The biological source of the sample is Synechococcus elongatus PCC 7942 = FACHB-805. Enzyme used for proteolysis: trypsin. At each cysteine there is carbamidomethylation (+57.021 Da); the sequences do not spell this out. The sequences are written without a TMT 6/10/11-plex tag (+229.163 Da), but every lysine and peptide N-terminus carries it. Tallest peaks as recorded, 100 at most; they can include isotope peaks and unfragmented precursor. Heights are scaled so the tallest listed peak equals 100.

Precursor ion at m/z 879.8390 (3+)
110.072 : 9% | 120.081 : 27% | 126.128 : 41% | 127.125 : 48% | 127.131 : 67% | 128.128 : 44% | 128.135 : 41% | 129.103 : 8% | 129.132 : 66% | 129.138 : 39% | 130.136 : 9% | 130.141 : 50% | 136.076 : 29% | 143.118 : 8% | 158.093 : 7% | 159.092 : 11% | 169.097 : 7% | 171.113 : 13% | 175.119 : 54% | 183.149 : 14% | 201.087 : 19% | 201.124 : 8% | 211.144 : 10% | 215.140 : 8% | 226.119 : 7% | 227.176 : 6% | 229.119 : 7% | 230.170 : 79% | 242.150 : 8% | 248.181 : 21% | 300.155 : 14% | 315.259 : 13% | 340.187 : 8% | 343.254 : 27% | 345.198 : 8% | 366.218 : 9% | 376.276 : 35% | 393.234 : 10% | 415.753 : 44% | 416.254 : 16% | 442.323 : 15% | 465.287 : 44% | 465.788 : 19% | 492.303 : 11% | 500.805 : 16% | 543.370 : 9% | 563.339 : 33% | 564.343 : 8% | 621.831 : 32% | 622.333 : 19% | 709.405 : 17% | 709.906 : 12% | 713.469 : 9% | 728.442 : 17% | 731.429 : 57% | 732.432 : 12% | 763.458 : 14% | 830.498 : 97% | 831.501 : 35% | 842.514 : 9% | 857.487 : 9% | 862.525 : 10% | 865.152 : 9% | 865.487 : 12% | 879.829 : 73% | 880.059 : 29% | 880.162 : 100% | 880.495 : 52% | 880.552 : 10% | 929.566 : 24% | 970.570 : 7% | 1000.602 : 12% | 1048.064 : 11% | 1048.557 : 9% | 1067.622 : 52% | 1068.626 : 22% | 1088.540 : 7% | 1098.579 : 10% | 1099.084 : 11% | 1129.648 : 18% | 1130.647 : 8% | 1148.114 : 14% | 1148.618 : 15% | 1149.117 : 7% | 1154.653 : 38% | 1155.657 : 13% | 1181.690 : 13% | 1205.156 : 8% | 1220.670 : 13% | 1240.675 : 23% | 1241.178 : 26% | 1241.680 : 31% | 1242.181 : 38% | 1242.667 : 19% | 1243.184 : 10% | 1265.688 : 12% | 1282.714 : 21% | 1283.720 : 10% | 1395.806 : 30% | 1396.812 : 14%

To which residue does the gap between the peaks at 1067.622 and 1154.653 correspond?
The residue mass of serine (S) is 87.032, which matches the gap of 87.031.

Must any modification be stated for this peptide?
Nope.

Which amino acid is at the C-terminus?
The residue is arginine (R).

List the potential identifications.
YVAPAVVAEILQSPLEAQQLLR
Reliability: 99%

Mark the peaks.
175.119 y1, 728.442 y6, 857.487 y7, 970.570 y8, 1067.622 y9, 1154.653 y10, 1282.714 y11, 1395.806 y12, 393.234 b1, 492.303 b2, 563.339 b3, 731.429 b5, 830.498 b6, 929.566 b7, 1000.602 b8, 1129.648 b9, 158.093 y1-NH3, 1265.688 y11-NH3, 300.155 internal VAE, 340.187 internal PLE, 136.076 imm Y, 230.170 cleaved tag, 126.128 tag reporter, 127.125 tag reporter, 127.131 tag reporter, 128.128 tag reporter, 128.135 tag reporter, 129.132 tag reporter, 129.138 tag reporter, 130.136 tag reporter, 130.141 tag reporter, 564.343 b3+i, 732.432 b5+i, 831.501 b6+i, 1068.626 y9+i, 1130.647 b9+i, 1155.657 y10+i, 1283.720 y11+i, 1396.812 y12+i

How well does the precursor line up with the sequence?
Theoretical m/z 879.8441; mass error -5.8 ppm.

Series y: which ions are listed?
y1, y6, y7, y8, y9, y10, y11 and y12.

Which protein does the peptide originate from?
Adenylate/guanylate cyclase (Synpcc7942_0663, Q31QH4), residues 394 to 415.